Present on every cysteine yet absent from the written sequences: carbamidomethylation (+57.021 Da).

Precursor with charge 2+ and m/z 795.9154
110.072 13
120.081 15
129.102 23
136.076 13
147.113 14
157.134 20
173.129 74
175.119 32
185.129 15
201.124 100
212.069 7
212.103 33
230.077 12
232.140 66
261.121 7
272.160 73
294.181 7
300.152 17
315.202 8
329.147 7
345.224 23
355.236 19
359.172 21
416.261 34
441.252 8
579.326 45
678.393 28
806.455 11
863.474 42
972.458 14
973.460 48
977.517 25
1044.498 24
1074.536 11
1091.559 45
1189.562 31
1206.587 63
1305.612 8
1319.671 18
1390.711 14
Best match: SLALDNNGQVYAIGR (very high)
Modified residues: none | Theoretical neutral mass: 1589.8162 Da | Share of listed intensity explained: 73% | Bond coverage: 13 of 14 | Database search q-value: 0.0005 | Peptide ends: one end was not made by the enzyme | Residues whose order the peaks leave open: S1-L2
Fragment matches: 136.08 [Y immonium]; 157.13 [int. LA-CO]; 173.13 [a2]; 175.12 [y1]; 185.13 [int. LA]; 201.12 [b2]; 230.08 [int. DN]; 232.14 [y2]; 272.16 [b3]; 345.22 [y3]; 416.26 [y4]; 579.33 [y5]; 678.39 [y6]; 806.46 [y7]; 863.47 [y8]; 977.52 [y9]; 1074.54 [y10-NH3]; 1091.56 [y10]; 1189.56 [y11-NH3]; 1206.59 [y11]; 1319.67 [y12]; 1390.71 [y13]

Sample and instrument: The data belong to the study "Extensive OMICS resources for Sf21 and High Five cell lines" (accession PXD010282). The study's record names Spodoptera frugiperda and Trichoplusia ni. For digestion, trypsin was used. Multiply charged fragments may be listed at their singly charged m/z, since the data were charge-deconvoluted.